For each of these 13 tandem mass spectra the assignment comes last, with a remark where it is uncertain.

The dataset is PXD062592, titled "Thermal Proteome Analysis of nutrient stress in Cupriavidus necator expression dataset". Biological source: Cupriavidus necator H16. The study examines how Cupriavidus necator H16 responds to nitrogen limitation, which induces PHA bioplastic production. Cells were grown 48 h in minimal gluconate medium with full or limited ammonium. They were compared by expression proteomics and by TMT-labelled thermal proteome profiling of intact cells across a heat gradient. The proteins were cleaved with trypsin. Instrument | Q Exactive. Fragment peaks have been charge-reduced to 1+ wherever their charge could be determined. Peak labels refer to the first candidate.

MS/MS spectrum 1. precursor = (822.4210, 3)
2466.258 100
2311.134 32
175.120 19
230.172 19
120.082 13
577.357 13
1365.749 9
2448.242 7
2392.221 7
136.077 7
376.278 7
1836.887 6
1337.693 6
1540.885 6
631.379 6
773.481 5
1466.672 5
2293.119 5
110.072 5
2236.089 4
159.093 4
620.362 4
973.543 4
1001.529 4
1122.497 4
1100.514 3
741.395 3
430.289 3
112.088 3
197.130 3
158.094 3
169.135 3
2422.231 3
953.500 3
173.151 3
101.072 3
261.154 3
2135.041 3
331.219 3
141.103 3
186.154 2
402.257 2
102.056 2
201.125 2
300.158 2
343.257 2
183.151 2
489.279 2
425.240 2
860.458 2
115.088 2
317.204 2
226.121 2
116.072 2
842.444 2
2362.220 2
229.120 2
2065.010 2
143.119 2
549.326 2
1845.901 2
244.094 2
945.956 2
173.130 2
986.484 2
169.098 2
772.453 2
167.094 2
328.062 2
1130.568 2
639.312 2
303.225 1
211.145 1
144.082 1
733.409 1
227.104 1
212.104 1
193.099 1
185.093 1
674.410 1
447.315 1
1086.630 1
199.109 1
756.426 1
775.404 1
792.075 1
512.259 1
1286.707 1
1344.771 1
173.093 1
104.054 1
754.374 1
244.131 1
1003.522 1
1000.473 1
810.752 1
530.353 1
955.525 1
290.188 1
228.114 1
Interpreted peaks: 175.120 (y1 +R), 489.279 (y5), 775.404 (y8 +SQA), 1845.901 (y18), 2135.041 (y21 +AFA), 331.219 (b1 +[TMT6plex]-T), 402.257 (b2 +A), 549.326 (b3 +F), 620.362 (b4 +A), 1122.497 (b8), 158.094 (y1-NH3), 303.225 (a1), 101.072 (immonium Q), 112.088 (immonium R-NH3), 120.082 (immonium F), 136.077 (immonium Y), 230.172 (tag ion)
Peptide: [TMT6plex]-TAFAYSDDISLAALSQAAAATR + a sodium ion in place of a proton (+21.982 Da) (site open)
Reliability: 40%

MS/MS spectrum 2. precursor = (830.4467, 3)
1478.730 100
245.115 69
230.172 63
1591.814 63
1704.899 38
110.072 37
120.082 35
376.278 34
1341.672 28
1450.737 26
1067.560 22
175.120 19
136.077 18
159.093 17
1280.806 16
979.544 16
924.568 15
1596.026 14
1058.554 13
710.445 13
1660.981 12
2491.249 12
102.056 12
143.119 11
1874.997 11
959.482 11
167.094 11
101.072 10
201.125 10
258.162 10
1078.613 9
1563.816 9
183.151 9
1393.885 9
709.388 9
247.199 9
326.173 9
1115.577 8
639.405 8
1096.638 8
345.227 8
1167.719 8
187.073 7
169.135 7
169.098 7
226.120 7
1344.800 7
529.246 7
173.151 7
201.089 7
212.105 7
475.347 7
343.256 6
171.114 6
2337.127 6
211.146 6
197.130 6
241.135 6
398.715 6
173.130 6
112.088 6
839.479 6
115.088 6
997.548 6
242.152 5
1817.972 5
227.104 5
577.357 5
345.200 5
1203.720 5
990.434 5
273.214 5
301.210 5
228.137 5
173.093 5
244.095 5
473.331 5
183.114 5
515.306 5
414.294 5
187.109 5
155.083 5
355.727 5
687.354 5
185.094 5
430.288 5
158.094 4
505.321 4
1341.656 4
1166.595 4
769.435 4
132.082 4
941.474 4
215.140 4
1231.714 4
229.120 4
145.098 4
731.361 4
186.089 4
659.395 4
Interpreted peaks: 175.120 (y1 +R), 301.210 (b1 +[TMT6plex]-A), 639.405 (b5), 710.445 (b6 +A), 839.479 (b7 +E), 158.094 (y1-NH3), 273.214 (a1), 102.056 (immonium E), 112.088 (immonium R-NH3), 230.172 (tag ion)
Peptide: [TMT6plex]-AAVPAAEMPGC[Carbamidomethyl]TRALTLRMSR as its M+1 isotope
Reliability: 80%

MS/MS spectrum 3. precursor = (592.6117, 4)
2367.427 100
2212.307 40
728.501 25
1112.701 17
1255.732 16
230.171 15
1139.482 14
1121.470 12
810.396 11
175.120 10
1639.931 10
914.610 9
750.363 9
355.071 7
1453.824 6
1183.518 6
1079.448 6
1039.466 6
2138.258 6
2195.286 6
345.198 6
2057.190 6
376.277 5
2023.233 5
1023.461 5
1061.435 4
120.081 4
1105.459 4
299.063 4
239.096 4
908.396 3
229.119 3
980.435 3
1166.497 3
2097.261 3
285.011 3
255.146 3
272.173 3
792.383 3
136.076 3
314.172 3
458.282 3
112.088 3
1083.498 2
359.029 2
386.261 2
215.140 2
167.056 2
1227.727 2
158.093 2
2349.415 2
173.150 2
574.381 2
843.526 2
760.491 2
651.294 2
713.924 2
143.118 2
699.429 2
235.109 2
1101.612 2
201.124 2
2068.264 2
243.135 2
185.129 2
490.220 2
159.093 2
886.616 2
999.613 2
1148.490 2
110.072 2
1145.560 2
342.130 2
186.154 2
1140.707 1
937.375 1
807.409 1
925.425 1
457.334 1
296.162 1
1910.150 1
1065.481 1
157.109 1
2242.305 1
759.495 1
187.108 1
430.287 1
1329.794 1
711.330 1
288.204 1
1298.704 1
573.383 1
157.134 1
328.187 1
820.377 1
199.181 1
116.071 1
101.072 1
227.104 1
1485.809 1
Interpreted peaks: 175.120 (y1 +R), 272.173 (y2 +P), 728.501 (y4 +VK[TMT6plex]), 843.526 (y5 +D), 999.613 (y7 +GV), 1112.701 (y8 +L), 1227.727 (y9 +D), 1453.824 (y11 +PE), 1910.150 (y13 +VK[TMT6plex]), 2023.233 (y14 +I), 345.198 (b1 +[TMT6plex]-D), 458.282 (b2 +I), 914.610 (b4 +VK[TMT6plex]), 1140.707 (b6 +PE), 1255.732 (b7 +D), 1639.931 (b11), 699.429 (b13 3+ +VK[TMT6plex]), 157.109 (y1-H2O), 158.093 (y1-NH3), 255.146 (y2-NH3), 430.287 (a2), 886.616 (a4), 2367.427 (precursor), 314.172 (internal VDV), 342.130 (internal PED), 112.088 (immonium R-NH3), 230.171 (tag ion)
Peptide: [TMT6plex]-DIVK[TMT6plex]PEDLGVDVK[TMT6plex]PR
Reliability: 99%
Calculated monoisotopic mass: 2366.4142 Da

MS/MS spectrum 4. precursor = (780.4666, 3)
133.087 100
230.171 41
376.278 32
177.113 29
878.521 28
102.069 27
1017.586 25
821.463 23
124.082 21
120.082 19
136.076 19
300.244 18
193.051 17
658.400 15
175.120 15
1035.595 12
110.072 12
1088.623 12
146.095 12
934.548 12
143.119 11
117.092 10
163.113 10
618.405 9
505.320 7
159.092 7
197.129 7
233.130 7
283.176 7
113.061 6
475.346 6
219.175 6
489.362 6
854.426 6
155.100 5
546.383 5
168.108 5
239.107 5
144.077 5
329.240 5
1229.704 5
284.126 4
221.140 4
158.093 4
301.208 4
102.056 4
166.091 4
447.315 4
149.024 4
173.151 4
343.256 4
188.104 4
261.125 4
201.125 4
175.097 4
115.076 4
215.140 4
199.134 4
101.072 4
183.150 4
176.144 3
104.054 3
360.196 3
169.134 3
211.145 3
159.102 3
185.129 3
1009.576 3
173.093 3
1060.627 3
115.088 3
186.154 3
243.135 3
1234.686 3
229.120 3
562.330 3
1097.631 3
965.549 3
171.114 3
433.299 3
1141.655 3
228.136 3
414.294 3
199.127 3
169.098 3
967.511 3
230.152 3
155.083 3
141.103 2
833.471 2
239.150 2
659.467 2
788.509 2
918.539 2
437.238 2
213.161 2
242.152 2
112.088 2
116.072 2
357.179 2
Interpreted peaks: 376.278 (y1 +K[TMT6plex]), 505.320 (y2 +E), 618.405 (y3 +L), 878.521 (y5 +PY), 329.240 (b1 +[TMT6plex]-V), 658.400 (b4 +VTE), 821.463 (b5 +Y), 934.548 (b6 +L), 1035.595 (b7 +T), 1234.686 (b10 +AAG), 1017.586 (b7-H2O), 1088.623 (b8-H2O), 242.152 (internal AGL), 102.056 (immonium E), 136.076 (immonium Y), 230.171 (tag ion)
Peptide: [TMT6plex]-VVTEYLTAAGLLPYLEK[TMT6plex] as its M+1 isotope
Reliability: 90%
Calculated monoisotopic mass: 2337.3601 Da

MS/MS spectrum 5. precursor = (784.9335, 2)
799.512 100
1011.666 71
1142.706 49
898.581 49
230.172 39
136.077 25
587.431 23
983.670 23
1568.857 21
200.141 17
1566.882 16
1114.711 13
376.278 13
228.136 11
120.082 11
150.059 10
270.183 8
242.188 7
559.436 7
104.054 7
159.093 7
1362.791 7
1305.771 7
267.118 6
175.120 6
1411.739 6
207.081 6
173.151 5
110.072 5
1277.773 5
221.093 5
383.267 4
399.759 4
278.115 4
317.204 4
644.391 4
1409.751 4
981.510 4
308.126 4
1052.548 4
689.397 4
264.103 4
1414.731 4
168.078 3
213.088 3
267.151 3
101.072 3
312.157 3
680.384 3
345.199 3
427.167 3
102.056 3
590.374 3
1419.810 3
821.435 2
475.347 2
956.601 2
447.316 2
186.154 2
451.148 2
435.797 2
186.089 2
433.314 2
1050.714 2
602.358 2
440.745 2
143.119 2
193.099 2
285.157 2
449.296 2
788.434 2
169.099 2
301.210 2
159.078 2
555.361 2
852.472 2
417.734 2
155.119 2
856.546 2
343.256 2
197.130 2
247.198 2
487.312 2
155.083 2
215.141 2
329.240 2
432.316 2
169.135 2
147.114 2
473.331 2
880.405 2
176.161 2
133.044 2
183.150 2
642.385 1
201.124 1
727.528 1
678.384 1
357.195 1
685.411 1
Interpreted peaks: 150.059 (y1 +M), 207.081 (y2 +G), 264.103 (y3 +G), 427.167 (y4 +Y), 587.431 (b1 +[TMT6plex]-K[TMT6plex]), 799.512 (b3 +PD), 898.581 (b4 +V), 1011.666 (b5 +I), 1142.706 (b6 +M), 1305.771 (b7 +Y), 1362.791 (b8 +G), 1419.810 (b9 +G), 559.436 (a1), 983.670 (a5), 1114.711 (a6), 1277.773 (a7), 1568.857 (precursor), 193.099 (internal YG-CO), 213.088 (internal PD), 221.093 (internal YG), 278.115 (internal YGG), 312.157 (internal PDV), 104.054 (immonium M), 136.077 (immonium Y), 230.172 (tag ion)
Peptide: [TMT6plex]-K[TMT6plex]PDVIMYGGM
Reliability: 99%
Calculated monoisotopic mass: 1567.8508 Da

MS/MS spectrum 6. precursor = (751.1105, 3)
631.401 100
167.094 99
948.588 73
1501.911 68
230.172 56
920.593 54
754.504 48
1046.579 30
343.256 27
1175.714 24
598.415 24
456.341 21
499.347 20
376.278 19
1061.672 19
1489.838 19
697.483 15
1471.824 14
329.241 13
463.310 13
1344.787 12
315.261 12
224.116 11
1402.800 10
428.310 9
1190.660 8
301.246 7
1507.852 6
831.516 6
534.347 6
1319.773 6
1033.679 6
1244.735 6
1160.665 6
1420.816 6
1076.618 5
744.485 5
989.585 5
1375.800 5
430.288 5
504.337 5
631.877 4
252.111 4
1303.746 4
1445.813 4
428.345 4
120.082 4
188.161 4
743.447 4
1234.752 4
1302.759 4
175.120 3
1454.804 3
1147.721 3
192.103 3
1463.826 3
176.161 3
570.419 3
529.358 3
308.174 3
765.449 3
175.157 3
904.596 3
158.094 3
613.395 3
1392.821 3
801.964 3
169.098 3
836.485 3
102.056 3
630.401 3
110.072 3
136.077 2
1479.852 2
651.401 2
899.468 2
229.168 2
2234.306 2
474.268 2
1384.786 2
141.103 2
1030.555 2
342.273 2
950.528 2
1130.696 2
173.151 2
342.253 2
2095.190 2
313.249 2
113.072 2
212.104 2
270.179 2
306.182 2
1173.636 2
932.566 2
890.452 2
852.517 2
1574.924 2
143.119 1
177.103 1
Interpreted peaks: 376.278 (y1 +K[TMT6plex]), 463.310 (y2 +S), 534.347 (y3 +A), 631.401 (y4 +P), 744.485 (y5 +I), 831.516 (y6 +S), 932.566 (y7 +T), 989.585 (y8 +G), 1076.618 (y9 +S), 1190.660 (y10 +N), 1303.746 (y11 +L), 329.241 (b1 +[TMT6plex]-V), 428.310 (b2 +V), 499.347 (b3 +A), 598.415 (b4 +V), 697.483 (b5 +V), 754.504 (b6 +G), 948.588 (b7 +H[Carbamidomethyl]), 1061.672 (b8 +L), 1175.714 (b9 +N), 631.877 (b10 2+ +S), 1319.773 (b11 +G), 1420.816 (b12 +T), 1507.852 (b13 +S), 613.395 (y4-H2O), 1173.636 (y10-NH3), 1244.735 (b10-H2O), 1402.800 (b12-H2O), 1489.838 (b13-H2O), 801.964 (b14-H2O 2+), 301.246 (a1), 570.419 (a4), 920.593 (a7), 1033.679 (a8), 1147.721 (a9), 1392.821 (a12), 1479.852 (a13), 141.103 (internal PA-CO), 169.098 (internal PA), 224.116 (internal GH[Carbamidomethyl]-CO), 252.111 (internal GH[Carbamidomethyl]), 308.174 (internal H[Carbamidomethyl]L), 110.072 (immonium H), 230.172 (tag ion)
Peptide: [TMT6plex]-VVAVVGH[Carbamidomethyl]LNSGTSIPASK[TMT6plex]
Reliability: 90%
Calculated monoisotopic mass: 2250.3102 Da

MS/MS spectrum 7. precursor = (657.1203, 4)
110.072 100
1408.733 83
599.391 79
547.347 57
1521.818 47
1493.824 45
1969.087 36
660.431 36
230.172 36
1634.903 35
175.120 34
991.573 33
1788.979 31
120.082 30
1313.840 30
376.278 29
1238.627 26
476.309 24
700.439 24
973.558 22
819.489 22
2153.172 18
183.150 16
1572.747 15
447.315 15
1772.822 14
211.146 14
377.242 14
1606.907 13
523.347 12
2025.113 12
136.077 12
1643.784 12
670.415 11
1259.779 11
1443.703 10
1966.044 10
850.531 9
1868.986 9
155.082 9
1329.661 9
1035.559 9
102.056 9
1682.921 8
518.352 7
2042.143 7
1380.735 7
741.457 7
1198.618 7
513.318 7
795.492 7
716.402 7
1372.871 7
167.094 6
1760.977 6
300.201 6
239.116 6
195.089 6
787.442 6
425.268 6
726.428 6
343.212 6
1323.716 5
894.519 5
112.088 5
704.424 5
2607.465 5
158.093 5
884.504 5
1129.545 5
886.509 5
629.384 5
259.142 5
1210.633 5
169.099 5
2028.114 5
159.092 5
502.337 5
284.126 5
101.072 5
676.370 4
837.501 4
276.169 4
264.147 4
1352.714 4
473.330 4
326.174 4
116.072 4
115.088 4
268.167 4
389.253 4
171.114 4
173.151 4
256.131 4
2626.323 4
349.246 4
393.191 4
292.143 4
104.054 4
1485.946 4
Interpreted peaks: 175.120 (y1 +R), 276.169 (y2 +T), 389.253 (y3 +I), 502.337 (y4 +L), 599.391 (y5 +P), 300.201 (y5 2+), 700.439 (y6 +T), 837.501 (y7 +H), 894.519 (y8 +G), 991.573 (y9 +P), 1682.921 (y16), 1868.986 (y18 +GE), 1966.044 (y19 +P), 377.242 (b1 +[TMT6plex]-F), 476.309 (b2 +V), 547.347 (b3 +A), 660.431 (b4 +L), 1238.627 (b10), 1408.733 (b12 +LG), 1521.818 (b13 +I), 1634.903 (b14 +L), 1788.979 (b16 +PG), 158.093 (y1-NH3), 259.142 (y2-NH3), 819.489 (y7-H2O), 973.558 (y9-H2O), 349.246 (a1), 1210.633 (a10), 1380.735 (a12), 1493.824 (a13), 1606.907 (a14), 1760.977 (a16), 155.082 (internal PG), 167.094 (internal GH-CO), 171.114 (internal VA), 183.150 (internal LP-CO), 195.089 (internal GH), 211.146 (internal LP), 239.116 (internal HT), 268.167 (internal LPG), 284.126 (internal PGE), 292.143 (internal PGH), 393.191 (internal PGHT), 102.056 (immonium E), 110.072 (immonium H), 112.088 (immonium R-NH3), 120.082 (immonium F), 230.172 (tag ion)
Peptide: [TMT6plex]-FVALPGESGELGILPGHTPLITR, carrying a sodium ion in place of a proton (+21.982 Da) at an undetermined site
Reliability: 90%

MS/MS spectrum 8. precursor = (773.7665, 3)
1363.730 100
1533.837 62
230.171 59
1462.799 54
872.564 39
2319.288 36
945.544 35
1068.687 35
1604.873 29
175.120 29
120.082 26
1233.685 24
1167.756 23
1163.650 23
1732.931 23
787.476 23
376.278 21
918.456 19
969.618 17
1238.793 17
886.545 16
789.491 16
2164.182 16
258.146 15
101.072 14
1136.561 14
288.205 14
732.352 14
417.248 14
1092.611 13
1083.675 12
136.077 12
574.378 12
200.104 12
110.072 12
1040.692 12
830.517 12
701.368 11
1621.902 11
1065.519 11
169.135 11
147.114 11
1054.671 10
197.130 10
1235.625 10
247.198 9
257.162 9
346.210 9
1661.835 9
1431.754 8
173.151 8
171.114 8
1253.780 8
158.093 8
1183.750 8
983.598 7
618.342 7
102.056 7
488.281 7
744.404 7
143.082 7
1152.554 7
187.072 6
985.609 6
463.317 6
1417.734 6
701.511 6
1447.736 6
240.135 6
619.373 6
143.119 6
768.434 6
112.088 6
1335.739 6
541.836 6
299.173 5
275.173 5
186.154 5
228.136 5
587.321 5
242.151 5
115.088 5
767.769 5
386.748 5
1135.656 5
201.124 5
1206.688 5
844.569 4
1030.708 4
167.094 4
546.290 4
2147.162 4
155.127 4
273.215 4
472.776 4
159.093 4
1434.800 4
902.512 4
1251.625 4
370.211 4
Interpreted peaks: 175.120 (y1 +R), 288.205 (y2 +L), 417.248 (y3 +E), 546.290 (y4 +E), 732.352 (y6 +GE), 918.456 (y8 +SV), 1065.519 (y9 +F), 1136.561 (y10 +A), 1235.625 (y11 +V), 1447.736 (y13 +P[Oxidation]V), 1661.835 (y15 +DV), 872.564 (b4), 985.609 (b5 +P[Oxidation]), 1183.750 (b7 +VV), 158.093 (y1-NH3), 619.373 (b8-NH3 2+), 273.215 (a1), 844.569 (a4), 767.769 (precursor-H2O 3+), 2319.288 (precursor), 102.056 (immonium E), 112.088 (immonium R-NH3), 120.082 (immonium F), 230.171 (tag ion)
Peptide: [TMT6plex]-AK[TMT6plex]DVP[Oxidation]VVAFSVGEEELR
Reliability: 40%

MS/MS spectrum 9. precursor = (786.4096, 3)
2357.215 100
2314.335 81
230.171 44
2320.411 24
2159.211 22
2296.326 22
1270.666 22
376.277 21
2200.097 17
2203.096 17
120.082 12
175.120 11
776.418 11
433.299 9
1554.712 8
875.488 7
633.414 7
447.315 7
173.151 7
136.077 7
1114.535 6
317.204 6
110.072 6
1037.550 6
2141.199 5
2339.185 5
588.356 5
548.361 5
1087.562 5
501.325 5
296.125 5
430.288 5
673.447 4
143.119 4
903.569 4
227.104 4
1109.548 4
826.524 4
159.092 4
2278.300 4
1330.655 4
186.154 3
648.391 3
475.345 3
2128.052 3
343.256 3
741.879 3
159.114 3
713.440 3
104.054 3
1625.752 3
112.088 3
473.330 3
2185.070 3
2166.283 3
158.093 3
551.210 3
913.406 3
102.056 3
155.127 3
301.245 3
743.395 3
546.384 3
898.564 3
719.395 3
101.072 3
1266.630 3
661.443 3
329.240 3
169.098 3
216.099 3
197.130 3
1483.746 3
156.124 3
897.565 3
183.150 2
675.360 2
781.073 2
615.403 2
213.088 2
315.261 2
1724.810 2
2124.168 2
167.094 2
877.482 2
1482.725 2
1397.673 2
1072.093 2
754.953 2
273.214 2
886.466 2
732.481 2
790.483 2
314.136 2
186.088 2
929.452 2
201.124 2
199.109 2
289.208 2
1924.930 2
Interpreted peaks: 376.277 (y1 +K[TMT6plex]), 433.299 (y2 +G), 546.384 (y3 +L), 633.414 (y4 +S), 732.481 (y5 +V), 1270.666 (y10), 1482.725 (y12 +PD), 741.879 (y12 2+), 317.204 (b1 +[TMT6plex]-S), 430.288 (b2 +L), 501.325 (b3 +A), 588.356 (b4 +S), 719.395 (b5 +M), 776.418 (b6 +G), 875.488 (b7 +V), 1087.562 (b9 +PD), 1554.712 (b13), 1625.752 (b14 +A), 1724.810 (b15 +V), 1924.930 (b17 +SL), 615.403 (y4-H2O), 289.208 (a1), 473.330 (a3), 2357.215 (precursor), 101.072 (immonium Q), 104.054 (immonium M), 230.171 (tag ion)
Peptide: [TMT6plex]-SLASMGVPDGQMEAVSLGK[TMT6plex] with a sodium ion in place of a proton (+21.982 Da) (unlocalised)
Reliability: 90%

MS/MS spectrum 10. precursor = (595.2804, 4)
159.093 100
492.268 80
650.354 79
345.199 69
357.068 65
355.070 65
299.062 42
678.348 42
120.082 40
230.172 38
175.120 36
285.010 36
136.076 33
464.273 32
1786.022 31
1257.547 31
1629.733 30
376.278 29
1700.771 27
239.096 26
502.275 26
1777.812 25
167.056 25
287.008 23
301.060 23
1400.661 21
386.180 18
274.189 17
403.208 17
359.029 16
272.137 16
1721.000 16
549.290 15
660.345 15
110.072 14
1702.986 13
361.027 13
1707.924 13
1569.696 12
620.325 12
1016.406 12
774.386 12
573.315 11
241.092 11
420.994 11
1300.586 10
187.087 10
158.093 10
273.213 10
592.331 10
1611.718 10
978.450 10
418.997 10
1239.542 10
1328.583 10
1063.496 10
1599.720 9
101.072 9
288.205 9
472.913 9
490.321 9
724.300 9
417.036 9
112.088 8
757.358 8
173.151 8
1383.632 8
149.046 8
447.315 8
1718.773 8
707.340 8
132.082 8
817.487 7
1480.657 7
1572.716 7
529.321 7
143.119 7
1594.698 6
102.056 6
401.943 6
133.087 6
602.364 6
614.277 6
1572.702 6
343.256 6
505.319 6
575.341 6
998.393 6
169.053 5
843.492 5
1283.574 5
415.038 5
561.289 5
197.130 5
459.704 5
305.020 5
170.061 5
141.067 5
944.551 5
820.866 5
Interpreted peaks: 175.120 (y1 +R), 403.208 (y3 +NN), 502.275 (y4 +V), 573.315 (y5 +A), 660.345 (y6 +S), 774.386 (y7 +N), 561.289 (y10 2+ +ALY), 1572.702 (y14), 1629.733 (y15 +G), 1700.771 (y16 +A), 345.199 (b1 +[TMT6plex]-D), 492.268 (b2 +F), 678.348 (b3 +W), 1016.406 (b7), 1257.547 (b9 +LQ), 1328.583 (b10 +A), 1718.773 (b13 +LYN), 158.093 (y1-NH3), 272.137 (y2-NH3), 386.180 (y3-NH3), 757.358 (y7-NH3), 1611.718 (y15-H2O), 998.393 (b7-H2O), 1239.542 (b9-H2O), 464.273 (a2), 650.354 (a3), 1300.586 (a10), 101.072 (immonium Q), 112.088 (immonium R-NH3), 120.082 (immonium F), 136.076 (immonium Y), 159.093 (immonium W), 230.172 (tag ion)
Peptide: [TMT6plex]-DFWAGGDLQALYNSAVNNR with a calcium ion in place of two protons (+37.947 Da); the site is not settled
Reliability: 90%

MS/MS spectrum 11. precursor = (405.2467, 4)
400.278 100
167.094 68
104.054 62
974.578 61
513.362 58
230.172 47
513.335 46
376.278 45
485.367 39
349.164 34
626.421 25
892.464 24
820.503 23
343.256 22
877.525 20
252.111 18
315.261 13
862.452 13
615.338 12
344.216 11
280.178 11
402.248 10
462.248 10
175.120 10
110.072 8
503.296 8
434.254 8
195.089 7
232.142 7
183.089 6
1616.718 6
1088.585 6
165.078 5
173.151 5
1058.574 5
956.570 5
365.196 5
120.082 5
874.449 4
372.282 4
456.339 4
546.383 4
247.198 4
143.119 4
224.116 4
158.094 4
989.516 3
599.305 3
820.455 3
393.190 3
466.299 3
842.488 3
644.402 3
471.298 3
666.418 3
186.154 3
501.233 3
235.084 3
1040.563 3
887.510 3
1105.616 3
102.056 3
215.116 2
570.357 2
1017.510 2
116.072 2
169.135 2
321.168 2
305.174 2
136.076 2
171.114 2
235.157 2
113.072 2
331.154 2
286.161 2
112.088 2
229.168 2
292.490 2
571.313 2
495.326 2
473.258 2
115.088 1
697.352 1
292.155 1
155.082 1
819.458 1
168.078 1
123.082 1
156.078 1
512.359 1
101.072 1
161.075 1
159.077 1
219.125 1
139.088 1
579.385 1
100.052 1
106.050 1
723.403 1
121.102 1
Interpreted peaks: 376.278 (y1 +K[TMT6plex]), 513.335 (y2 +H), 626.421 (y3 +I), 820.503 (y4 +H[Carbamidomethyl]), 877.525 (y5 +G), 974.578 (y6 +P), 1105.616 (y7 +M), 343.256 (b1 +[TMT6plex]-I), 400.278 (b2 +G), 513.362 (b3 +I), 644.402 (b4 +M), 495.326 (y2-H2O), 1088.585 (y7-NH3), 315.261 (a1), 372.282 (a2), 485.367 (a3), 143.119 (internal GI-CO), 155.082 (internal PG), 171.114 (internal GI), 224.116 (internal GH[Carbamidomethyl]-CO), 252.111 (internal GH[Carbamidomethyl]), 349.164 (internal PGH[Carbamidomethyl]), 365.196 (internal GH[Carbamidomethyl]I), 462.248 (internal PGH[Carbamidomethyl]I), 599.305 (internal PGH[Carbamidomethyl]IH), 104.054 (immonium M), 110.072 (immonium H), 230.172 (tag ion)
Peptide: [TMT6plex]-IGIMPGH[Carbamidomethyl]IHK[TMT6plex]
Reliability: 75%

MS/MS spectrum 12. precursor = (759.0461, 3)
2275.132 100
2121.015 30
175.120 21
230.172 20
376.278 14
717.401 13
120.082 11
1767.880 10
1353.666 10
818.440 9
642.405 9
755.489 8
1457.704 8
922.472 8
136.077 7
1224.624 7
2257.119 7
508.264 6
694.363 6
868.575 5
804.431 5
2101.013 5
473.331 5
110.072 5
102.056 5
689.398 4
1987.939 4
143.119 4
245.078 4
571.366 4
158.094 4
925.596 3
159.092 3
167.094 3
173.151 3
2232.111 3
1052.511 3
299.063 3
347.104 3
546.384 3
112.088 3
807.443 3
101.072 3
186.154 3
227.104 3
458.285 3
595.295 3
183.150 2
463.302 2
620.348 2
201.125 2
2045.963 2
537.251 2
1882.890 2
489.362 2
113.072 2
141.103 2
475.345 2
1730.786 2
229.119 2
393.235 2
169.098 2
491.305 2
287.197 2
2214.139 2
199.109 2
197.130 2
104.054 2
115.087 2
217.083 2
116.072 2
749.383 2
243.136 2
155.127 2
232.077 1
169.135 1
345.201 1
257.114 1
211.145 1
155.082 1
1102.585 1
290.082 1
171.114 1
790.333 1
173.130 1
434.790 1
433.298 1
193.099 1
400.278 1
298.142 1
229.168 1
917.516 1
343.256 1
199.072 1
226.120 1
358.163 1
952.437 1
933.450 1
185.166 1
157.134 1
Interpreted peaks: 175.120 (y1 +R), 689.398 (y7), 345.201 (y7 2+), 818.440 (y8 +E), 1353.666 (y13), 1767.880 (y17), 1882.890 (y18 +D), 393.235 (b1 +[TMT6plex]-Y), 508.264 (b2 +D), 595.295 (b3 +S), 694.363 (b4 +V), 807.443 (b5 +L), 922.472 (b6 +D), 1457.704 (b11), 1730.786 (b14 +ESG), 1987.939 (b17 +VTG), 2101.013 (b18 +I), 158.094 (y1-NH3), 2275.132 (precursor), 102.056 (immonium E), 112.088 (immonium R-NH3), 136.077 (immonium Y), 230.172 (tag ion)
Peptide: [TMT6plex]-YDSVLDEVLGDESGVTGIR plus a sodium ion in place of a proton (+21.982 Da), site not determined
Reliability: 90%

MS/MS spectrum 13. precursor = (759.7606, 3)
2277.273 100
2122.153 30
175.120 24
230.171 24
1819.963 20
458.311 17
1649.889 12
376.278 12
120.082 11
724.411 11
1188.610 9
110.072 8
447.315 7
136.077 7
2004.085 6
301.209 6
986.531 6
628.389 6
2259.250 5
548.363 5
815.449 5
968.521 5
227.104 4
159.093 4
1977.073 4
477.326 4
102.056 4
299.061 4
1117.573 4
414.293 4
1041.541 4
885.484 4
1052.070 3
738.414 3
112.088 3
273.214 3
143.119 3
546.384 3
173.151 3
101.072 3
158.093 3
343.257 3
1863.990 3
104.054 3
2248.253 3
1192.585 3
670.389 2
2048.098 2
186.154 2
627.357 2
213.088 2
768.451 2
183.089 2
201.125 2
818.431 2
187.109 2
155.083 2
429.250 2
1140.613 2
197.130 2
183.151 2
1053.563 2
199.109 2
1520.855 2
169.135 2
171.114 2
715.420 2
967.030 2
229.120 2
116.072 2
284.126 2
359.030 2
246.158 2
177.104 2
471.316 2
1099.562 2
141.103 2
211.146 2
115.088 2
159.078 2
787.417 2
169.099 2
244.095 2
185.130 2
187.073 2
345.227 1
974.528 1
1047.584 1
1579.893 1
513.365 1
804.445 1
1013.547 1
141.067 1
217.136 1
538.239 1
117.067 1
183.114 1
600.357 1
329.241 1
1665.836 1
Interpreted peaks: none
Peptide: none found